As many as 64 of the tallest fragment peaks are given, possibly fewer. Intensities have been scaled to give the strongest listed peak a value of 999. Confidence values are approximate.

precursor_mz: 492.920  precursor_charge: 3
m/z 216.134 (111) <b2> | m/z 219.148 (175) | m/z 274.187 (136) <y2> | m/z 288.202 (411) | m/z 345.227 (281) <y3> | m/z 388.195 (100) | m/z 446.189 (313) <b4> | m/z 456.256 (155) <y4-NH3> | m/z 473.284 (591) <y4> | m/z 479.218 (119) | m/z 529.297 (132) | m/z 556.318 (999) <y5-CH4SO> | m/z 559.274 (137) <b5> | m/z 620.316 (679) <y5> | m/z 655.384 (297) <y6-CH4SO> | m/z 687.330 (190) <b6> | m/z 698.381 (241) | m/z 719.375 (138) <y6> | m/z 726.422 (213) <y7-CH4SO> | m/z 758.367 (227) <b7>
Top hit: SKDDLQAVM(+15.99)QAVR
How sure: 99%
Modifications: oxidation on M9
Molecular formula: C60H105N19O22S
Theoretical neutral mass: 1475.7402 Da
Share of listed intensity explained: 79%
Cleavages seen: 9 of 12
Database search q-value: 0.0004
Order not shown by the fragments: S1-K2, V12-R13

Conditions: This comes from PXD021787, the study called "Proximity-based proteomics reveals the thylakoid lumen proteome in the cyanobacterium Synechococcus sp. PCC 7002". Organisms in this study: Synechococcus sp. and Picosynechococcus sp. PCC 7002. Recorded for this sample: strain: PCC 7002; material: cells; medium: A+ medium, 37 °C, continuous light; treatment: biotin-phenol 2.5 mM 30 min then H2O2 10 mM 1 min (APEX2 labelling); extract: streptavidin enrichment of biotinylated proteins, on-bead trypsin digest. Digestion: trypsin. Tandem mass spectra were obtained on Q Exactive HF-X. Fragments with a clear isotope pattern were recalculated as singly charged ions.